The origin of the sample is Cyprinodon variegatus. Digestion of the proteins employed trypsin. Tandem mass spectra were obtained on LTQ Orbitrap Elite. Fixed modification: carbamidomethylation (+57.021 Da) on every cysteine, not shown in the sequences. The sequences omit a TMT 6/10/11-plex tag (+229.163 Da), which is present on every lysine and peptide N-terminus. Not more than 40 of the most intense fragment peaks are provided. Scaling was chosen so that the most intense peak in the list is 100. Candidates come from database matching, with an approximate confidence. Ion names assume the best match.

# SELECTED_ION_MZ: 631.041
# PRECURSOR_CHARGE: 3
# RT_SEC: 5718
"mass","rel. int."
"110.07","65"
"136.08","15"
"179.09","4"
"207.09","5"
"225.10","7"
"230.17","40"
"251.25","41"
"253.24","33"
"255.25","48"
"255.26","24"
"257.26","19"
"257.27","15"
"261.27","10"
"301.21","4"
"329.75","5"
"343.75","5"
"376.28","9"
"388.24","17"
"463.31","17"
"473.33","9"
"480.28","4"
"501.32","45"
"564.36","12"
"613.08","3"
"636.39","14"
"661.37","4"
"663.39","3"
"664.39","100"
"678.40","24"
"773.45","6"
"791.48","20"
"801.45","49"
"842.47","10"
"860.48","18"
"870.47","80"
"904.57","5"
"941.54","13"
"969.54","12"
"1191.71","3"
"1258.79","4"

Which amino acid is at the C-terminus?
The residue is lysine (K).

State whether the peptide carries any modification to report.
None to report.

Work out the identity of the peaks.
y1 376.28; y2 463.31; y3 564.36; y4 678.40; y5 791.48; y6 904.57; b1 301.21; b2 388.24; b3 501.32; b4 664.39; b5 801.45; y4-NH3 661.37; b6-H2O 870.47; b7-H2O 969.54; a3 473.33; a4 636.39; a5 773.45; internal HS-H2O 207.09; internal HS 225.10; H immonium 110.07; Y immonium 136.08; tag ion 230.17

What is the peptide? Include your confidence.
  ASIYHSVIINTSK (prob. 99%)